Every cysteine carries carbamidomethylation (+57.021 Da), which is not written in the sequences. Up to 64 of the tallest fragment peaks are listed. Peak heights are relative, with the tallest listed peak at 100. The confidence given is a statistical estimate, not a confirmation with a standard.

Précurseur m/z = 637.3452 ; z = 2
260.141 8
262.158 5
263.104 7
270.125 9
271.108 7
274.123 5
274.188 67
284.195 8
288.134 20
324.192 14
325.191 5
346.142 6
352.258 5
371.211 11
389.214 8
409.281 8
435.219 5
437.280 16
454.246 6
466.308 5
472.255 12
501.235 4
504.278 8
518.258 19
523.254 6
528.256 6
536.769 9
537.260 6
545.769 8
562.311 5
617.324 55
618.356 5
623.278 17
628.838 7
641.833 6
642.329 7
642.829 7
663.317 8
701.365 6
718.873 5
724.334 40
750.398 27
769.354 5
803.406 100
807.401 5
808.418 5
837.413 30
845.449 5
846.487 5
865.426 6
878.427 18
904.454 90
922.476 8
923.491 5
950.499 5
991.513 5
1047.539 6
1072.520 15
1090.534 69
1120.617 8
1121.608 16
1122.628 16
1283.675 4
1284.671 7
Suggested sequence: [-17.0265]-QIVIITGMSGSGK (highly likely, 90%)
Formula: C55H96N14O18S; Calculated monoisotopic mass: 1272.6748 Da; Mass error: +0.8 ppm; Intensity explained: 15%; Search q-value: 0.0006; Taxon: Myxococcus xanthus
Explained peaks: 324.192 [b3], 409.281 [a4], 435.219 [y5], 437.280 [b4], 623.278 [y7], 628.838 [precursor-NH3 2+], 724.334 [y8], 837.413 [y9], 950.499 [y10]
Probable second peptide in the scan: AIWTWVEDVR [z=2] - 274.188 [y2], 371.211 [b3], 389.214 [y3], 472.255 [b4], 518.258 [y4], 617.324 [y5], 803.406 [y6], 904.454 [y7], 1090.534 [y8]

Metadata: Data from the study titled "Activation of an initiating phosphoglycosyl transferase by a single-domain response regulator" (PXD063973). The sample comes from Myxococcus xanthus DK 1622. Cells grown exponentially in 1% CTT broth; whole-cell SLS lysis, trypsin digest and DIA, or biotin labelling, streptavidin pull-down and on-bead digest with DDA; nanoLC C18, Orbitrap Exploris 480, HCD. Recorded for this sample: strain: DK1622 background; material: cells. The digestion used trypsin. MS2 spectra: HCD, acquired on Orbitrap Exploris 480.